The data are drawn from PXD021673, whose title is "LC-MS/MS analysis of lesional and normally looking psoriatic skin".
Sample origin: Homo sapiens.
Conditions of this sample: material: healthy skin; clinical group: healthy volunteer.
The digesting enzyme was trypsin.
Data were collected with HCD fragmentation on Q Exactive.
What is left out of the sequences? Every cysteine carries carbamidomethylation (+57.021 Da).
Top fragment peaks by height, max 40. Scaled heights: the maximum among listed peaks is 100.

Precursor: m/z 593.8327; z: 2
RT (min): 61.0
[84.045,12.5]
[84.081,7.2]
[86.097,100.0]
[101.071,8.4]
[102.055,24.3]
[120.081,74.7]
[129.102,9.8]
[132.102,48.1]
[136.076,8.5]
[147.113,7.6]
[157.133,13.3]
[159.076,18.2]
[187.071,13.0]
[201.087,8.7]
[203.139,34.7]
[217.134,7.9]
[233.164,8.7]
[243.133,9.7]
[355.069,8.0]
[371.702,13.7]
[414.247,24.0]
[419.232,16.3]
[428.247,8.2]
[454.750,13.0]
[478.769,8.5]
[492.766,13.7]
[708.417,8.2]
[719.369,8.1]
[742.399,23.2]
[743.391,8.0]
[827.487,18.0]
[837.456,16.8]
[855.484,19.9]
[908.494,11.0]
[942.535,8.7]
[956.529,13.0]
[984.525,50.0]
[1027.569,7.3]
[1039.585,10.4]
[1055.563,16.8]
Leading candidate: FPNRLNLEAI
Match confidence: near certain, 99%
Competing matches: nothing close
Modified residues: none | Formula: C54H87N15O15 | Error: +0.2 ppm | Matched intensity: 72% | Bond coverage: 6 of 9 | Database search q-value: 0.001 | From protein: Galectin-1 (LGALS1, P09382) | Residues: 109-118 | Measured neutral mass: 1185.651 Da | Specificity: one end was not made by the enzyme | Order taken from the database: N3-N6
Fragment ions: 86.097: L/I immonium | 120.081: F immonium | 984.525: b8 | 132.102: y1 | 203.139: y2 | 102.055: E immonium | 742.399: b6 | 855.484: b7 | 827.487: a7 | 1055.563: b9 | 371.702: b6^2+ | 492.766: b8^2+ | 956.529: a8 | 84.045: E-H2O immonium | 1039.585: y9 | 243.133: int(LE) | 942.535: y8 | 201.087: int(EA) | 428.247: b7^2+ | 708.417: int(PNRLNL) | 217.134: a2 | 1027.569: a9